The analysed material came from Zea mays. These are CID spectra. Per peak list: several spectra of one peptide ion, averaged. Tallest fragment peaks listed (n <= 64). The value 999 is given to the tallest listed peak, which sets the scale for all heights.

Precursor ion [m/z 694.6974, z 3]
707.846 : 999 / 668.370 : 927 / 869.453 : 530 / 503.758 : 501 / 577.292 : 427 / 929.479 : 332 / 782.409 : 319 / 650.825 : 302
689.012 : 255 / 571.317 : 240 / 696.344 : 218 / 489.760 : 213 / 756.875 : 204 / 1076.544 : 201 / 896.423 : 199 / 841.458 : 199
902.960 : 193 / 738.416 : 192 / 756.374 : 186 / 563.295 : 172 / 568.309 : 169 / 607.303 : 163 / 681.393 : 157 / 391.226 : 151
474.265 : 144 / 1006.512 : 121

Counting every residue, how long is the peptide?
It contains 18 residues.

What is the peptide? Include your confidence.
RPSQVIGMHFFNPPPVMK, 99%

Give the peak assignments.
391.23: PPPV internal, 474.27: y4, 503.76: b9++, 568.31: b5, 571.32: y5, 577.29: b10++, 607.30: y10++, 650.83: b11++, 668.37: y6, 681.39: b6, 689.01: prec-NH3+++, 707.85: b12++, 738.42: b7, 756.37: b13++, 756.88: b13++ M+1, 782.41: y7, 841.46: a8, 869.45: b8, 902.96: b16++, 929.48: y8, 1006.51: b9, 1076.54: y9

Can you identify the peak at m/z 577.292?
The peak at m/z 577.292 is the ion b10++, which here means the first 10 residues (RPSQVIGMHF), charge 2+.

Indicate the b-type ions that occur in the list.
b5, b6, b7, b8, b9, b10, b11, b12, b13 and b16.